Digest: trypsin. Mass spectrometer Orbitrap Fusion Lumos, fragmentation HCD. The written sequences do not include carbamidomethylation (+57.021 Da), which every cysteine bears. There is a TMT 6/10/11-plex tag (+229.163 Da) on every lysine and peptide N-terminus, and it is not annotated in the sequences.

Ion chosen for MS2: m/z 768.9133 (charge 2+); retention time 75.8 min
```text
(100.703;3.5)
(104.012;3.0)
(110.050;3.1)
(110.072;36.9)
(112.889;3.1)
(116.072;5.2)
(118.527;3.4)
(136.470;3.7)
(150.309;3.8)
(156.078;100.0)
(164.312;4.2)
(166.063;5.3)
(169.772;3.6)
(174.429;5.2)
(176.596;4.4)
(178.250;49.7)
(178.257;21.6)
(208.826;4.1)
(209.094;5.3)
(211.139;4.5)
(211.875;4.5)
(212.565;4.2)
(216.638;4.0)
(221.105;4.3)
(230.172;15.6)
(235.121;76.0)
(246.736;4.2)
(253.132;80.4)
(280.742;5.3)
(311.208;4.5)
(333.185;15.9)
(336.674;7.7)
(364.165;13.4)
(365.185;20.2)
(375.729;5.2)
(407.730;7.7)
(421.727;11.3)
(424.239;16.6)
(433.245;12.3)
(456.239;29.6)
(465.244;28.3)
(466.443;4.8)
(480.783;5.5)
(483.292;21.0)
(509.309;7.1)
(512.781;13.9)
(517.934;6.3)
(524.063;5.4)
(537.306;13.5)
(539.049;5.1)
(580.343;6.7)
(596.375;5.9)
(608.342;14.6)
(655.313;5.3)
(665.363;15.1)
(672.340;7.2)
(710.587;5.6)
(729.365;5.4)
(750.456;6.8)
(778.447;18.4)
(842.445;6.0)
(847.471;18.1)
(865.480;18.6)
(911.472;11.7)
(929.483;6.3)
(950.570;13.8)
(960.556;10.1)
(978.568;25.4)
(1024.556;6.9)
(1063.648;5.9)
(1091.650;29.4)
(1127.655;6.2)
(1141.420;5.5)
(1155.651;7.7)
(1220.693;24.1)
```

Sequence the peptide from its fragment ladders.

Neutral precursor mass: 1535.812 Da, from m/z 768.9133 at charge 2+.

y ions in order from the C-terminus, measured from water plus a proton (19.018):
y1 156.078: +137.060 = H
y2 253.132: +97.054 = P
y 608.342: +355.210 = a gap, left open
y 865.480: +257.138 = possibly R + T
From the last y ion to the intact peptide (MH+): 671.34 = a gap, left open

Reading the b ions from the N-terminus, with a proton (1.007) as the start:
b 672.340: +671.333 = a gap, left open
b 729.365: +57.025 = G
b 842.445: +113.080 = L/I
b 929.483: +87.038 = S
b 1155.651: +226.168 = tentatively L/I + L/I
Spacing between the final b ion and MH+ minus water: 363.16 = a gap, left open

Given the precursor mass, the b ion at 1155.651 and the y ion at 253.132 break bonds that are 129.04 apart: E

So far the sequence reads <gap 671.333>GLS<gap 226.168>EPH, with masses in place of the unread parts. L stands for leucine or isoleucine, which have the same mass.

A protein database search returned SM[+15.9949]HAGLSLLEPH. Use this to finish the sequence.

Gap 671.333 -> [+229.1629]-SM[+15.9949]HA (671.326)
Gap 226.168 -> LL (226.168)
Its calculated mass is 1535.797 Da, and the precursor gives 1535.812.

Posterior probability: 0.85
Alternatives: SMH[+15.9949]AGLSLLEPH, 0.15
Labelled peaks (first sequence): imm H 110.072; y(1) 156.078; intact tag 230.172; y(2)-H2O 235.121; y(2) 253.132; y(3)-H2O 364.165; b(6)^2 421.727; y(8)-H2O^2 424.239; y(8)^2 433.245; b(7)-H2O^2 456.239; b(7)^2 465.244; b(8)-H2O^2 512.781; b(3)-CH4SO 537.306; y(5) 608.342; b(5)-CH4SO 665.363; b(4) 672.340; b(5) 729.365; b(6)-CH4SO 778.447; b(6) 842.445; y(8)-H2O 847.471; y(8) 865.480; b(7)-H2O 911.472; b(7) 929.483; b(8)-CH4SO 978.568; b(8)-H2O 1024.556; b(9)-CH4SO 1091.650; a(9) 1127.655; b(9) 1155.651; b(10)-CH4SO 1220.693